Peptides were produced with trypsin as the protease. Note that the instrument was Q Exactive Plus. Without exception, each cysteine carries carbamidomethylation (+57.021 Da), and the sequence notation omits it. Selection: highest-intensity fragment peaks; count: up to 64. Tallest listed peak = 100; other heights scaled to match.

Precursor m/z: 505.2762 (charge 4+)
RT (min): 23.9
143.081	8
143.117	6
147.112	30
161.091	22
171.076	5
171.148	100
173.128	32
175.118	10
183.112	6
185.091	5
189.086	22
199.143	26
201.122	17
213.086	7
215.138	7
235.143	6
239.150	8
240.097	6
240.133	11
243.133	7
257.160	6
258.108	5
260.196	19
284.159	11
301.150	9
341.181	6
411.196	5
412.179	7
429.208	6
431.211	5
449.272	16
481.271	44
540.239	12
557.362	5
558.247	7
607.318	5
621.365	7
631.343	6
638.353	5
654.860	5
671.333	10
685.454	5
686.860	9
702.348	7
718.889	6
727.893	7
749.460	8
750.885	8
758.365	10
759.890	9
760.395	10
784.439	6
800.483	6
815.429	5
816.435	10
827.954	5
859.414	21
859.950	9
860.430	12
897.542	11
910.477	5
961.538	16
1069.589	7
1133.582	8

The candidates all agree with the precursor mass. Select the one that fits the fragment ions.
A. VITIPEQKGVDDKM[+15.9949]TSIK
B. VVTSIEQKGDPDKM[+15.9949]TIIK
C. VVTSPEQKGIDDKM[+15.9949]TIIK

B; VVTSIEQKGDPDKM[+15.9949]TIIK.

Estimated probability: 0.99
Fragment assignments: 147.112 y1, 161.091 internal-TS-CO, 171.076 internal-TS-H2O, 171.148 a2, 173.128 internal-VT-CO, 183.112 internal-VT-H2O, 185.091 internal-DP-CO, 189.086 internal-TS, 199.143 b2, 201.122 internal-VT, 213.086 internal-DP, 215.138 internal-TI, 240.097 internal-EQ-H2O, 243.133 internal-IE, 257.160 internal-QK, 258.108 internal-EQ, 260.196 y2, 301.150 internal-KGD, 341.181 internal-PDK, 429.208 internal-QKGD, 431.211 internal-TSIE, 449.272 y8-CH4SO^2, 481.271 y8^2, 557.362 y5-CH4SO, 607.318 y16^3, 621.365 y5, 631.343 y11^2, 685.454 y6-CH4SO, 686.860 y12-NH3^2, 702.348 internal-PDKM[+15.9949]TI, 727.893 y13-CH4SO^2, 749.460 y6, 750.885 y13-H2O^2, 759.890 y13^2, 760.395 y13^2 13C, 784.439 y14-CH4SO^2, 800.483 y7-CH4SO, 816.435 y14^2, 827.954 y15-CH4SO^2, 859.950 y15^2, 897.542 y8-CH4SO, 910.477 y16^2, 961.538 y8, 1069.589 y10-CH4SO, 1133.582 y10